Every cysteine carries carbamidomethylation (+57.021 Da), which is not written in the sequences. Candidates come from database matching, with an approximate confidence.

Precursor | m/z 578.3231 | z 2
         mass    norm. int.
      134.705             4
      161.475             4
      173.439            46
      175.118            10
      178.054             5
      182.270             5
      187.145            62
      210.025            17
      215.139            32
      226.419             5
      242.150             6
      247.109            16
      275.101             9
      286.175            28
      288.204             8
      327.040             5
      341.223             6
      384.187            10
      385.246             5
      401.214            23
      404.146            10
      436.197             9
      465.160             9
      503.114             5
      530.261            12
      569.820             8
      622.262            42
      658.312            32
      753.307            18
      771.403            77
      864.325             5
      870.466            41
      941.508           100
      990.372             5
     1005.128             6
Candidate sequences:
1. TLAVLQEPER, 99%
Error: +1.8 ppm
Matched intensity: 65%
Cleavages seen: 7 of 9
Protein: X-linked retinitis pigmentosa GTPase regulator-interacting protein 1 (Rpgrip1, Q9EPQ2)
Protein's organism: Mus musculus
Measured neutral mass: 1154.632 Da
Fragment ions: y1 = 175.12; a2 = 187.15; b2 = 215.14; internal-LQ = 242.15; b3 = 286.18; y3-NH3 = 384.19; b4 = 385.25; y3 = 401.21; y4 = 530.26; precursor-NH3 2+ = 569.82; y5 = 658.31; y6 = 771.40; y7 = 870.47; y8 = 941.51

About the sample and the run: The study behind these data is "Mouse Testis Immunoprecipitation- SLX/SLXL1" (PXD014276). Origin (species): Mus musculus. Protease: trypsin. Fragmentation method: HCD.